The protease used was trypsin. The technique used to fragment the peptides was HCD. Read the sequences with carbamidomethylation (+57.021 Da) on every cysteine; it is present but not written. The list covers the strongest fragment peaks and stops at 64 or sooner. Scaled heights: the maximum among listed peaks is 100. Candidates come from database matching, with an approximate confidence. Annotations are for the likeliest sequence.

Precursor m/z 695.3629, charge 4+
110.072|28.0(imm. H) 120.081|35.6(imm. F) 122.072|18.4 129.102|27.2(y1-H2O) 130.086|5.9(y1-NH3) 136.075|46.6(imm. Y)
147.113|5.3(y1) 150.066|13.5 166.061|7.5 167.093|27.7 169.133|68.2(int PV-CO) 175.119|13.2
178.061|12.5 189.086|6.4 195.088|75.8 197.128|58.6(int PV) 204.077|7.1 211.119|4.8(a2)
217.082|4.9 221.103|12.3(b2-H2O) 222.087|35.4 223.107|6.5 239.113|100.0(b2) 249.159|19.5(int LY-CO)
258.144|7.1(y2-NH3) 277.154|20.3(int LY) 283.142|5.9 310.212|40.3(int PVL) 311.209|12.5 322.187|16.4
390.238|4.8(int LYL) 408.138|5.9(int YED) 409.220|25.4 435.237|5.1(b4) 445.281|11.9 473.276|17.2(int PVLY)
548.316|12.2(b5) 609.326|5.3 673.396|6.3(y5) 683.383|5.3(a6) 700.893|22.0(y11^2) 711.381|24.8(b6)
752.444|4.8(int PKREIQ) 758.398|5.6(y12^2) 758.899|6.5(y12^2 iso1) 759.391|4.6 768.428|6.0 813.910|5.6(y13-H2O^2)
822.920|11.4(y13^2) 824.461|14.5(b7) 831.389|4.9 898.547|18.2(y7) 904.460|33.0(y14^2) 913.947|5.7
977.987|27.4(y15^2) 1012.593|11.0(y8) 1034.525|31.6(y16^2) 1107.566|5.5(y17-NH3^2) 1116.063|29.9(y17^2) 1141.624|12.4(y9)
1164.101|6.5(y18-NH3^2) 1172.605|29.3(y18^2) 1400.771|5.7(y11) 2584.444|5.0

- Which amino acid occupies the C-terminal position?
  Residue: lysine (K).

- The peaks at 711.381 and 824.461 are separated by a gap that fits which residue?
  Peak-to-peak difference 113.080; matches leucine or isoleucine (L/I), residue mass 113.084.

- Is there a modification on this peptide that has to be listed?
  None.

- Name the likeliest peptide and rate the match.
  1. THPVLYLFYEDMKENPKREIQK - almost certain

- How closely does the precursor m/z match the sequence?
  The error is +0.5 ppm relative to the theoretical m/z of 695.3625.

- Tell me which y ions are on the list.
  y1, y5, y7, y8, y9, y11, y12, y13, y14, y15, y16, y17 and y18.

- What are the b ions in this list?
  b2, b4, b5, b6 and b7.

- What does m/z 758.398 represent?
  At m/z 758.398 the ion is y12^2, which denotes the last 12 residues (DMKENPKREIQK), charge 2+.